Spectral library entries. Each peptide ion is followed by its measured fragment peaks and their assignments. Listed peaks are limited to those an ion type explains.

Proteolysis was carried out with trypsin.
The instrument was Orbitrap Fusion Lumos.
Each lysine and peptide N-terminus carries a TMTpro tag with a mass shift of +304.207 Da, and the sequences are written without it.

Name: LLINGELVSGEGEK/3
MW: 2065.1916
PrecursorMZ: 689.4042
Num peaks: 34
172.0717 6 internal NG
187.0707 9 internal GE
228.1342 3 internal IN
256.0927 3 internal SGE-H2O
274.1028 4 internal SGE
301.1132 8 internal NGE
305.2136 8 intact tag
390.3044 5 a1
403.2216 3 y5-H2O(2+)
418.2976 19 b1
451.3193 57 y1
531.3818 50 b2
562.3528 4 y2-H2O
580.3627 17 y2
637.3834 57 y3
644.4656 54 b3
748.4152 5 y4-H2O
758.5079 27 b4
766.4255 9 y4
797.5184 3 b5-H2O
805.4388 5 y5-H2O
815.5304 23 b5
823.4466 30 y5
892.4705 5 y6-H2O
910.4778 45 y6
916.5760 9 a6
927.5463 9 b6-NH3
944.5718 100 b6
1009.5447 8 y7
1029.6575 2 a7
1040.6331 3 b7-NH3
1057.6558 27 b7
1156.7260 5 b8
1225.7491 2 b9-H2O
How sure: almost certain, 99%

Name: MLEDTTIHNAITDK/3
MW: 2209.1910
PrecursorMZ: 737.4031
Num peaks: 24
110.0711 18 imm(H)
305.2149 17 intact tag
323.1458 6 internal HNA
436.2576 8 b1
451.3191 100 y1
549.3358 8 b2
551.8118 12 y7(2+)
566.3469 10 y2
623.3259 19 b8(2+)
667.3966 28 y3
680.3485 15 b9(2+)
715.8676 24 b10(2+)
731.7245 9 prec-NH3(3+)
780.4770 19 y4
793.4088 19 b4
851.5187 14 y5
894.4592 6 b5
965.5614 12 y6
977.4966 15 b6-H2O
995.5013 24 b6
1090.5708 7 b7-H2O
1102.6223 6 y7
1108.5845 20 b7
1316.7314 28 y9
How sure: almost certain, 99%

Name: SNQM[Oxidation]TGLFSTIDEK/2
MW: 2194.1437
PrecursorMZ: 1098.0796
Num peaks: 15
305.2154 6 intact tag
392.2479 7 b1
451.3185 10 y1
580.3641 18 y2
606.3522 6 a3
634.3450 9 b3
695.3907 14 y3
988.5394 8 b7-CH4SO
996.5479 18 y6
1066.0775 100 prec-CH4SO(2+)
1135.6086 8 b8-CH4SO
1143.6206 7 y7
1199.6060 9 b8
1313.7169 8 y9
1551.7877 8 b12-CH4SO
How sure: almost certain, 99%

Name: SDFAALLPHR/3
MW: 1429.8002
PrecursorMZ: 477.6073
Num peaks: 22
120.0805 23 imm(F)
175.1185 25 y1
205.1182 7 y3(2+)
235.1186 11 internal PH
305.2141 10 intact tag
312.1772 8 y2
391.2167 5 y3-H2O
392.2025 21 y3-NH3
392.2447 4 b1
409.2295 100 y3
507.2718 73 b2
522.3124 34 y4
626.3459 9 a3
635.3964 32 y5
654.3403 71 b3
697.3830 9 a4
706.4332 32 y6
725.3774 57 b4
768.4200 6 a5
777.4691 8 y7
796.4135 67 b5
909.5015 10 b6
How sure: almost certain, 99%

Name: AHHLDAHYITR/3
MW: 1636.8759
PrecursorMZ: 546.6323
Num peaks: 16
110.0712 69 imm(H)
175.1188 26 y1
345.1885 17 y5(2+)
348.2560 17 a1
376.2506 42 b1
439.7441 41 b5(2+)
475.2620 17 b6(2+)
485.3178 24 a2
513.3107 100 b2
543.7919 19 b7(2+)
552.3150 36 y4
689.3715 33 y5
760.4064 66 y6
875.4390 46 y7
988.5228 63 y8
1125.5818 31 y9
How sure: almost certain, 99%